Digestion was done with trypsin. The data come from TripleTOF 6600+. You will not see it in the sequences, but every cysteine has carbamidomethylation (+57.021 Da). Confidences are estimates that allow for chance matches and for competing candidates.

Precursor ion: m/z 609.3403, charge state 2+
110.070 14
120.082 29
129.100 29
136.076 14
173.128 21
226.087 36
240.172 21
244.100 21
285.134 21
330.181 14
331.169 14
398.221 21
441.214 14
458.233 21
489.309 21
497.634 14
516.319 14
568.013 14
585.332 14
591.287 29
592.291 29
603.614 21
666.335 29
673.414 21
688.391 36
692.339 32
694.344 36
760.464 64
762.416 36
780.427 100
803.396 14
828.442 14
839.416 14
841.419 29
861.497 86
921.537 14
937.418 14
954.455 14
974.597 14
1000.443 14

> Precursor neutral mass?
Computed: 1216.666 Da. Method: (m/z − 1.00728) × 2.

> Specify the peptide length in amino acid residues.
11 residues.

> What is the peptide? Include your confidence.
[Acetyl]-SNLTSAIQLTK
Estimated confidence: firm, 99%

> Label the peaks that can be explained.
[(489.309, "y4"), (673.414, "y6"), (760.464, "y7"), (861.497, "y8"), (974.597, "y9"), (244.100, "b2"), (458.233, "b4"), (226.087, "b2-H2O"), (839.416, "b8-H2O")]

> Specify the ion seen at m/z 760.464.
That peak, m/z 760.464, is y7: the last 7 residues (SAIQLTK), charge 1+.

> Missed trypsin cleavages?
Zero.

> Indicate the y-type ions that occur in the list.
y4, y6, y7, y8 and y9.

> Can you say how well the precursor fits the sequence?
-0.2 ppm, based on a calculated m/z of 609.3404.